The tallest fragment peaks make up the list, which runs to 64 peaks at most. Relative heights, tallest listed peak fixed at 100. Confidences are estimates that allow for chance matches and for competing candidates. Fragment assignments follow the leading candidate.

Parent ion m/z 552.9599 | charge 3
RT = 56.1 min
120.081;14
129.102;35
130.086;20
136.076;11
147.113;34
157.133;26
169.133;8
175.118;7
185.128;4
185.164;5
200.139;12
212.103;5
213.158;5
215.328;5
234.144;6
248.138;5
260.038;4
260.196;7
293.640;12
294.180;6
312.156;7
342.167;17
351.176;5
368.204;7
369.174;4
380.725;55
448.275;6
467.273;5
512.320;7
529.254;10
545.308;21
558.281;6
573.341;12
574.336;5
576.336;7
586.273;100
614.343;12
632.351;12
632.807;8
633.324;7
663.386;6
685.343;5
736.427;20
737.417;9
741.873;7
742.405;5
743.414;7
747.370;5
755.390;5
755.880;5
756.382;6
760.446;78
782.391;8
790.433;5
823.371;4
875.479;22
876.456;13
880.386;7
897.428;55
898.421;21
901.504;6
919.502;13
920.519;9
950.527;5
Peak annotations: y1 +K 147.113; y2 +F 294.180; y5 +NRV 663.386; y6 +P 760.446; y6(2+) 380.725; y7 +D 875.479; b5 529.254; b6 +G 586.273; b6(2+) 293.640; b7(2+) +P 342.167; b8 +V 782.391; b9 +D 897.428; b12(2+) +PNR 632.807; b14(2+) +VF 755.880; y1-H2O 129.102; y1-NH3 130.086; y6-NH3 743.414; y14-H2O(2+) 741.873; b9-NH3 880.386; b14-NH3(2+) 747.370; a6 558.281; internal PN 212.103; internal PVD 312.156; internal PNR 368.204; internal GPVD 369.174; internal PNRV 467.273; internal PNRVF 614.343; immonium F 120.081; b14(2+) isotope 756.382
Candidates, best first: {"RPGSMGPVDPNRVFK": "very high"}
Modifications: none
Chemical formula: C72H117N23O20S
Error: +0.8 ppm
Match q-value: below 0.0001
Source protein: Large ribosomal subunit protein uL3 (rplC, A0ABN3ZFE3)
Protein's organism: Bacillus atrophaeus
Measured neutral mass: 1655.858 Da

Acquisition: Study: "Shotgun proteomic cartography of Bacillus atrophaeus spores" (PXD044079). Organism of origin: Bacillus atrophaeus ATCC 9372. Conditions of this sample: strain: ATCC 9372; material: spores; extract: SDS-PAGE single band, trypsin digest. For digestion, trypsin was used. Mass spectrometer: Q Exactive HF.